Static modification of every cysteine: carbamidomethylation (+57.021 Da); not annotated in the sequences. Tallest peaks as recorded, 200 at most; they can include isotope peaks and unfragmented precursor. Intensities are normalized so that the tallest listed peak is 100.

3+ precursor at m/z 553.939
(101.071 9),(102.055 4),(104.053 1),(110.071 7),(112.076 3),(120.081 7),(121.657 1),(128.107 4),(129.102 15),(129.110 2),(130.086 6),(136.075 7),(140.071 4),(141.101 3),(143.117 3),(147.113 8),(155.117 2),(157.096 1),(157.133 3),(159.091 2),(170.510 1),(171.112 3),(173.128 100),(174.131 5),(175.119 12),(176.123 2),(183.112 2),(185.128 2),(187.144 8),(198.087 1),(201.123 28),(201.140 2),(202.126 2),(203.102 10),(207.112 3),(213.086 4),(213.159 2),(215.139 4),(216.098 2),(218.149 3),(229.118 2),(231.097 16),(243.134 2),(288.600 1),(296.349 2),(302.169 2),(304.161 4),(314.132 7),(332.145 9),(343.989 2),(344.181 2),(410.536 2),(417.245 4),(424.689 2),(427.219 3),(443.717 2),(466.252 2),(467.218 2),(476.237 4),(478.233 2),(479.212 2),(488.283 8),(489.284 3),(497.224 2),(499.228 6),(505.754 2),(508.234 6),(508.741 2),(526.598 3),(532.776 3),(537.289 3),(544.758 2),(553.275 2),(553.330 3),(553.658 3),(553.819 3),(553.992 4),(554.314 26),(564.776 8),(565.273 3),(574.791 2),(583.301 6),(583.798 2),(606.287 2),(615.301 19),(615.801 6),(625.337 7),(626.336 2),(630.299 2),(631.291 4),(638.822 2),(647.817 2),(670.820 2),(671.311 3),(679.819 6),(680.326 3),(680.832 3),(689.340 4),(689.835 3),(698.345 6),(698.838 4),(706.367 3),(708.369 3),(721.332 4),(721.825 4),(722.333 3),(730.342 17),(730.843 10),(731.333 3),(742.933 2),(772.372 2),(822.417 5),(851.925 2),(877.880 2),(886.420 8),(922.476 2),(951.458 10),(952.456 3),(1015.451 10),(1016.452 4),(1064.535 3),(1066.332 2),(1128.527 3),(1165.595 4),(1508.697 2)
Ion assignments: 175.119 y1, 304.161 y2, 417.245 y3, 488.283 y4, 625.337 y5, 772.372 y6, 886.420 y7, 443.717 y7++, 1015.451 y8, 508.234 y8++, 1128.527 y9, 564.776 y9++, 615.301 y10++, 679.819 y11++, 730.342 y12++, 201.123 b2, 302.169 b3, 822.417 y7-CH4SO, 951.458 y8-CH4SO, 476.237 y8-CH4SO++, 499.228 y8-H2O++, 532.776 y9-CH4SO++, 1165.595 y10-CH4SO, 583.301 y10-CH4SO++, 606.287 y10-H2O++, 647.817 y11-CH4SO++, 670.820 y11-H2O++, 671.311 y11-NH3++, 698.345 y12-CH4SO++, 721.332 y12-H2O++, 721.825 y12-NH3++, 183.112 b2-H2O, 173.128 a2, 157.133 int. AL-CO, 185.128 int. AL, 187.144 int. TI-CO, 203.102 int. TE-CO, 213.086 int. TE-H2O, 215.139 int. TI, 231.097 int. TE, 243.134 int. IE, 314.132 int. TET-H2O, 332.145 int. TET, 344.181 int. ETI, 102.055 imm E, 104.053 imm M, 110.071 imm H, 174.131 a2 isotope, 176.123 y1 isotope, 202.126 b2 isotope, 489.284 y4 isotope, 565.273 y9++ isotope, 583.798 y10-CH4SO++ isotope, 615.801 y10++ isotope, 626.336 y5 isotope, 680.326 y11++ isotope, 680.832 y11++ 2nd isotope, 722.333 y12-NH3++ isotope, 730.843 y12++ isotope, 952.456 y8-CH4SO isotope, 1016.452 y8 isotope
Rank 1: TVTETIENM[+15.9949]HALER (high, 99%)
Modifications: oxidation on M9; Chemical formula: C68H114N20O26S; Calculated monoisotopic mass: 1658.7934 Da; Bond coverage: 12 of 13; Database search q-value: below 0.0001; Source protein: Glutamyl-tRNA reductase (AXG93_2145s1320, A0A176VZK7)

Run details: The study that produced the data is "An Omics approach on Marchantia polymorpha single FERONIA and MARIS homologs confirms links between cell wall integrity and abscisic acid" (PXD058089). Sample origin: Marchantia polymorpha. Peptides were produced with trypsin as the protease. Instrument = Q Exactive Plus; fragmentation = HCD.